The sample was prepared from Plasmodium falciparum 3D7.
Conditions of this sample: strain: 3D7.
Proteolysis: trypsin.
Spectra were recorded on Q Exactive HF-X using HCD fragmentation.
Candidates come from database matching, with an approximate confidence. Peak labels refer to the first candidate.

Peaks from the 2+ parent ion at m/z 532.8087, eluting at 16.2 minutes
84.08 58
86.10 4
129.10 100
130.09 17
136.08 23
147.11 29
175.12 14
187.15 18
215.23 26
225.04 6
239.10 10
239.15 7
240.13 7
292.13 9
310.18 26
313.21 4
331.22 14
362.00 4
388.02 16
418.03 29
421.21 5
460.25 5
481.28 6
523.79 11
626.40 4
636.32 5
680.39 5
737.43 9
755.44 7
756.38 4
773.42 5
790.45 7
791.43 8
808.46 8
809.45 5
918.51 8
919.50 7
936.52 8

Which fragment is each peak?
147.11: y1 +K, 310.18: y2 +Y, 680.39: y5 +LKE, 808.46: y6 +Q, 936.52: y7 +Q, 626.40: b5, 755.44: b6 +E, 918.51: b7 +Y, 129.10: y1-H2O, 130.09: y1-NH3, 421.21: y3-H2O, 790.45: y6-H2O, 791.43: y6-NH3, 919.50: y7-NH3, 460.25: y7-NH3++, 239.15: b2-H2O, 240.13: b2-NH3, 481.28: b4-NH3, 737.43: b6-H2O, 84.08: immonium K-NH3, 86.10: immonium L/I, 136.08: immonium Y

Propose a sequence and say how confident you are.
KQQLKEYK
Estimated probability: 99%